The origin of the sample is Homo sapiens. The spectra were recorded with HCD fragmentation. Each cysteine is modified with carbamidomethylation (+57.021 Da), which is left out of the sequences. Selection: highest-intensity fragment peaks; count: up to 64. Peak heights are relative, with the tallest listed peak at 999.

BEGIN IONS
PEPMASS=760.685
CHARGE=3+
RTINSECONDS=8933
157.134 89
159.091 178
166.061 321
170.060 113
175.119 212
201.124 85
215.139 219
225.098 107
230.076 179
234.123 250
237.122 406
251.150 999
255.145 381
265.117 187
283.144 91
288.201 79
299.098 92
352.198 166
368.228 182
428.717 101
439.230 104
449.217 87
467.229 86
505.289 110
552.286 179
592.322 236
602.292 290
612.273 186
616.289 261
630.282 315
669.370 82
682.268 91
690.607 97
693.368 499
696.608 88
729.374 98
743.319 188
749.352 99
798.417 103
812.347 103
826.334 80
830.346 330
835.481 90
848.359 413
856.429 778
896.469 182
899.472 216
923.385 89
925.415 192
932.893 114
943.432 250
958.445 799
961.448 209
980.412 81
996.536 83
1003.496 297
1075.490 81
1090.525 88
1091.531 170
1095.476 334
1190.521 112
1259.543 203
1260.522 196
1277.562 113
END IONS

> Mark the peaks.
201.124 → internal LS
215.139 → a2
225.098 → internal SH
230.076 → internal ND
237.122 → internal YT-CO
251.150 → internal HL
255.145 → y2
265.117 → internal YT
368.228 → y3
428.717 → y7²⁺
439.230 → a4
449.217 → b4-H2O
467.229 → b4
505.289 → y4
592.322 → y5
602.292 → a5
612.273 → b5-H2O
630.282 → b5
693.368 → y6
743.319 → b6-H2O
830.346 → b7-H2O
848.359 → b7
856.429 → y7
943.432 → b8-H2O
961.448 → b8
1003.496 → y8
1075.490 → b9
1090.525 → y9
1190.521 → b10
1259.543 → b11-H2O
1260.522 → b11-NH3
1277.562 → b11

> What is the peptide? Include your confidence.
{"ELSHYMSINDSFYTSHLHV": "99%"}

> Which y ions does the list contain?
y2, y3, y4, y5, y6, y7, y8 and y9.

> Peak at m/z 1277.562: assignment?
m/z 1277.562 is identified as b11, representing the first 11 residues (ELSHYMSINDS), charge 1+.

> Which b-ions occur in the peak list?
b4, b5, b7, b8, b9, b10 and b11.

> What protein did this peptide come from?
Protein bicaudal D homolog 2 (BICD2, Q8TD16), residues 260 to 278.